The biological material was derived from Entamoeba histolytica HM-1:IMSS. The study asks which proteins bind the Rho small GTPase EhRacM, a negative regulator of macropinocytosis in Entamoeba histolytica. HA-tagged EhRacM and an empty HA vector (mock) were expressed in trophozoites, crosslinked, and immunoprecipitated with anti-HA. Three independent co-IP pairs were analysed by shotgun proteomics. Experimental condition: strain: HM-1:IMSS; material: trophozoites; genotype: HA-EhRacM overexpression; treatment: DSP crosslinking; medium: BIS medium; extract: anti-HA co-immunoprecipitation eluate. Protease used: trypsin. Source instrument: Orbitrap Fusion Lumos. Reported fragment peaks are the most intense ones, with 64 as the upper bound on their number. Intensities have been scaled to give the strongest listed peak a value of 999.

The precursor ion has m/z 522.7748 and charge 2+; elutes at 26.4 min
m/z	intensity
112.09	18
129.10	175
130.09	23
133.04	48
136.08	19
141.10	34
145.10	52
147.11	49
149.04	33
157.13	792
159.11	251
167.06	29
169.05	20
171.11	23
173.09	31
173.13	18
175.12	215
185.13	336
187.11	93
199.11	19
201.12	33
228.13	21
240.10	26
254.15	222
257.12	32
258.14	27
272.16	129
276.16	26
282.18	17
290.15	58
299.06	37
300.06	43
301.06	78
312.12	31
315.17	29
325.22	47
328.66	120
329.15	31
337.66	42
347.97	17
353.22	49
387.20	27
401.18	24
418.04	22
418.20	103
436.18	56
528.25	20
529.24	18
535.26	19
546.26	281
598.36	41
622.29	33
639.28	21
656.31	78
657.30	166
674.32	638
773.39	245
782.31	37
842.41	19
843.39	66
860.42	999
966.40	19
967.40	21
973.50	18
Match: ALSVQQQDR (99%)
Chemical formula: C42H73N15O16 | Mass error: -0.9 ppm | Explained intensity: 82% | Bonds covered: 8 of 8 | Protein's organism: Entamoeba histolytica | Residues whose order the peaks leave open: none
Peak labels:
mz,ion
112.09,immonium R-NH3
157.13,a2
159.11,int(SV-CO)
173.13,int(LS-CO)
175.12,y1
185.13,b2
187.11,int(SV)
201.12,int(LS)
228.13,int(VQ)
254.15,b3-H2O
257.12,int(QQ)
272.16,b3
290.15,y2
315.17,int(SVQ)
328.66,y5-H2O++
329.15,y5-NH3++
337.66,y5++
353.22,b4-H2O
387.20,y6++
401.18,y3-NH3
418.20,y3
528.25,y4-H2O
529.24,y4-NH3
546.26,y4
656.31,y5-H2O
657.30,y5-NH3
674.32,y5
773.39,y6
842.41,y7-H2O
843.39,y7-NH3
860.42,y7
973.50,y8
Probably co-isolated: ATVKPTPSC[Carbamidomethyl]SVC[Carbamidomethyl]EK (3+), giving y1 147.11, b2 173.09, y2 276.16, y3 436.18, y4 535.26, b6 598.36, y5 622.29, y6 782.31, y8 966.40